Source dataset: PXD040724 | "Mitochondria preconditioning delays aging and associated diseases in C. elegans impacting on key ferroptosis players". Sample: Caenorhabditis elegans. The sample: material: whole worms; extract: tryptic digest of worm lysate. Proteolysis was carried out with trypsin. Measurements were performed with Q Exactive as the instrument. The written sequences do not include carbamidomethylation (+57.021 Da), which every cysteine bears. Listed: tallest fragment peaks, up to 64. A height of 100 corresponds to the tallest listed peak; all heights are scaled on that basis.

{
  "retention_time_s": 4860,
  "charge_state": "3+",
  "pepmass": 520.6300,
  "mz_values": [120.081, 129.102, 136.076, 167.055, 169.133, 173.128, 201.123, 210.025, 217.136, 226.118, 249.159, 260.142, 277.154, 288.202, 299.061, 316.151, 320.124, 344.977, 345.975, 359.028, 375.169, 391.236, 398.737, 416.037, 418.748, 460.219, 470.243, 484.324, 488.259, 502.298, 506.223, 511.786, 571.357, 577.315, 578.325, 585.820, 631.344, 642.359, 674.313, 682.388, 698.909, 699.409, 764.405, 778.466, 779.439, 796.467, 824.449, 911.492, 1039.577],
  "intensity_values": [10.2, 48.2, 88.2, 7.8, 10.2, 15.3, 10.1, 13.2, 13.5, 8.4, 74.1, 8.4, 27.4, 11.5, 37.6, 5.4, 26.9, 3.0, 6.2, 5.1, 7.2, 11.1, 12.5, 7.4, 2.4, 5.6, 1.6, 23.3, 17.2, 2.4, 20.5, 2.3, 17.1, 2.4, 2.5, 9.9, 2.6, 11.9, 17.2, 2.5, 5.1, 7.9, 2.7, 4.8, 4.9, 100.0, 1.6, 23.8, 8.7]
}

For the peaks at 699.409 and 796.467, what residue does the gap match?
Difference 97.058, in line with proline (P) (residue mass 97.053).

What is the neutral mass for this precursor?
1558.868 Da. Working: subtract the proton mass 1.00728 from the m/z, then multiply by 3.

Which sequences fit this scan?
YLLMKDPQSPVIR
How sure: fairly confident

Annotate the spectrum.
288.20 is y2 | 484.32 is y4 | 571.36 is y5 | 699.41 is y6 | 796.47 is y7 | 398.74 is y7(2+) | 911.49 is y8 | 1039.58 is y9 | 585.82 is y10(2+) | 642.36 is y11(2+) | 698.91 is y12(2+) | 277.15 is b2 | 764.41 is b6 | 682.39 is y6-NH3 | 778.47 is y7-H2O | 779.44 is y7-NH3 | 511.79 is y9-NH3(2+) | 249.16 is a2 | 226.12 is int PQ | 260.14 is int MK | 375.17 is int MKD | 136.08 is immonium Y

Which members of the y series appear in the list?
y2, y4, y5, y6, y7, y8, y9, y10, y11 and y12.

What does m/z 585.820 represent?
The ion y10(2+) gives the peak at m/z 585.820; it corresponds to the last 10 residues (MKDPQSPVIR), charge 2+.